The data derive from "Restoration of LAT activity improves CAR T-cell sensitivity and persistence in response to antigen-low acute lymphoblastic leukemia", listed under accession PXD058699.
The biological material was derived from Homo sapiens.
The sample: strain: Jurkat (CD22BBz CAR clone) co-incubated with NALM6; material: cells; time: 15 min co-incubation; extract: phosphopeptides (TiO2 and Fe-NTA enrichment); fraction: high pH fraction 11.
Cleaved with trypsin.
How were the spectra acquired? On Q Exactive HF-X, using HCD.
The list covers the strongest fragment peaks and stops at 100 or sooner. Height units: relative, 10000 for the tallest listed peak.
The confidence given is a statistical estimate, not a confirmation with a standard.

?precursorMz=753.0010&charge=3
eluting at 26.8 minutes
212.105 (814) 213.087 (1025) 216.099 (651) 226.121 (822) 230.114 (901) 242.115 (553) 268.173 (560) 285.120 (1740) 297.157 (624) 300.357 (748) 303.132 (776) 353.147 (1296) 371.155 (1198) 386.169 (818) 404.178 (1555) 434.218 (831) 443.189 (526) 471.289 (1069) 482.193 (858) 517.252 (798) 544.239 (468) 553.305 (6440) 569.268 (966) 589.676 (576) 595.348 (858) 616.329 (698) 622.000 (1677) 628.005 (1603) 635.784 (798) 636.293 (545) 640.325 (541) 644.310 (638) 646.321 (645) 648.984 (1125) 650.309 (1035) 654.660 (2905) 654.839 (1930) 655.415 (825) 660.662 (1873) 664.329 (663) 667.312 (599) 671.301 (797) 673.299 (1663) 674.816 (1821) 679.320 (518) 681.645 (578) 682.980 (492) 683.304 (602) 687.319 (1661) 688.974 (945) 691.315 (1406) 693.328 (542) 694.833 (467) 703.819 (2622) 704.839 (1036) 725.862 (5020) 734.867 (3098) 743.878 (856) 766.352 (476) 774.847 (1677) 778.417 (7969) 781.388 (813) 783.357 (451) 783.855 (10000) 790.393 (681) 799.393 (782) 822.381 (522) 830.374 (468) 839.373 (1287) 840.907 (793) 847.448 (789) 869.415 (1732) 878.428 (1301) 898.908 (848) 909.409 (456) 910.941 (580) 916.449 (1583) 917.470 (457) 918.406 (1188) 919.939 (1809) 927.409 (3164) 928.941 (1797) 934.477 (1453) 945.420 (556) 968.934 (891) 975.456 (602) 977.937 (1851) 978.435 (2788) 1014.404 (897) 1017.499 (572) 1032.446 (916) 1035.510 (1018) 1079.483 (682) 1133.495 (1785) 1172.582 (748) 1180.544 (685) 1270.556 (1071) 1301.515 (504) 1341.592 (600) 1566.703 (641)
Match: SSQTGTEPGAAHTSS(ph)PQPSTSR(+6)
Confidence: very likely, 95%
Theoretical neutral mass: 2255.9751 Da
Explained intensity: 51%
Bond coverage: 12 of 21
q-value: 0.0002
Protein match: Activating molecule in BECN1-regulated autophagy protein 1 (AMBRA1, Q9C0C7)
Position in protein: 1191-1212
Species: Homo sapiens
Residues the ladder does not order: S1-Q3, T6-E7, P8-A10, P16-Q17, P18-T20, S21-R22
Peak annotations:
int QT-H2O	212.105
int SQ	216.099
int PQ	226.121
int QT	230.114
y2	268.173
b3-H2O	285.120
int PGAA	297.157
b3	303.132
b4-H2O	386.169
b4	404.178
int PGAAH	434.218
b5-H2O	443.189
b6-H2O	544.239
y5	553.305
y11^2	635.784
y12^2	671.301
y15-H3PO4^2	734.867
y15-H2O^2	774.847
y7	778.417
y15^2	783.855
y16-H3PO4^2	799.393
y16-H2O^2	839.373
y18-H3PO4^2	878.428
y17^2	898.908
y18-H2O^2	918.406
y18^2	927.409
y19-H3PO4^2	928.941
y9-H3PO4	934.477
y8	945.420
y19-H2O^2	968.934
y19^2	977.937
y19^2 iso1	978.435
y9	1032.446
y10-H3PO4	1035.510
y10	1133.495
y11-H3PO4	1172.582
y11	1270.556
y12	1341.592
y15	1566.703